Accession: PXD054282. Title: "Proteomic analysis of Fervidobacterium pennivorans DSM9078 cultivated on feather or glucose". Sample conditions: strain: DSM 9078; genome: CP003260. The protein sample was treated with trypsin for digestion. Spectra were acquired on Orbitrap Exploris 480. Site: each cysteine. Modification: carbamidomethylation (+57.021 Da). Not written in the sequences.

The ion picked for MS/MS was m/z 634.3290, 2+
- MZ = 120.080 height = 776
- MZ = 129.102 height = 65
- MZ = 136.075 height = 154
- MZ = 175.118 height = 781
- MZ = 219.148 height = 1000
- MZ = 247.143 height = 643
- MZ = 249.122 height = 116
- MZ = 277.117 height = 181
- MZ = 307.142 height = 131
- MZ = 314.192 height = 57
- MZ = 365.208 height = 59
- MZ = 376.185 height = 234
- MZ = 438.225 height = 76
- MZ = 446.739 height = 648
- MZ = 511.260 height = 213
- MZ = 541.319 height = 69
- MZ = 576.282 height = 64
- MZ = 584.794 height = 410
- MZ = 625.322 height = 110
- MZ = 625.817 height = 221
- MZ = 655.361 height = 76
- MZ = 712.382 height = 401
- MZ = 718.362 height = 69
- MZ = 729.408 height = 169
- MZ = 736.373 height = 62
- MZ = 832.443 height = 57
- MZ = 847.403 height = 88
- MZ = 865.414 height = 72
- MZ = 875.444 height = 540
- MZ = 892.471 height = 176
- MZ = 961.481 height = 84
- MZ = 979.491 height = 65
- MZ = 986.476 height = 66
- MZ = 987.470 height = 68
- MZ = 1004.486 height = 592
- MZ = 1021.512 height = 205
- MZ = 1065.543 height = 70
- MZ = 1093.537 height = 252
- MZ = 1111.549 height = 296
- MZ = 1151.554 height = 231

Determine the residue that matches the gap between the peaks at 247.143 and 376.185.
The step is 129.042; glutamate (E) has residue mass 129.043 and matches it.

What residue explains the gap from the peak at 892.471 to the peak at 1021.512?
The distance between the peaks is 129.041, which fits the residue mass of glutamate (E), 129.043.

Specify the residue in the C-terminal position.
Arginine (R).

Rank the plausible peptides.
VFEYGNNIRR
Confidence: 99%

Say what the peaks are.
175.12 is y1; 729.41 is y6; 365.21 is y6(2+); 892.47 is y7; 446.74 is y7(2+); 1021.51 is y8; 511.26 is y8(2+); 584.79 is y9(2+); 247.14 is b2; 376.19 is b3; 1093.54 is b9; 314.19 is y2-NH3; 541.32 is y4-NH3; 655.36 is y5-NH3; 712.38 is y6-NH3; 875.44 is y7-NH3; 438.23 is y7-NH3(2+); 1004.49 is y8-NH3; 1151.55 is y9-NH3; 576.28 is y9-NH3(2+); 219.15 is a2; 1065.54 is a9; 625.32 is prec-H2O(2+); 625.82 is prec-NH3(2+); 249.12 is internal FE-CO; 277.12 is internal FE; 120.08 is Imm-F; 136.08 is Imm-Y

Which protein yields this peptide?
Urocanate hydratase (hutU, H9UEG2), residues 313 to 322.

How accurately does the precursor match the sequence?
The deviation from the calculated m/z of 634.3307 is -2.7 ppm.

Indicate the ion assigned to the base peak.
The peak at m/z 219.148 belongs to a2, i.e. the first 2 residues (VF), charge 1+, minus CO.

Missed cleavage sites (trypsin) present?
Yes: after R9 (1 in all).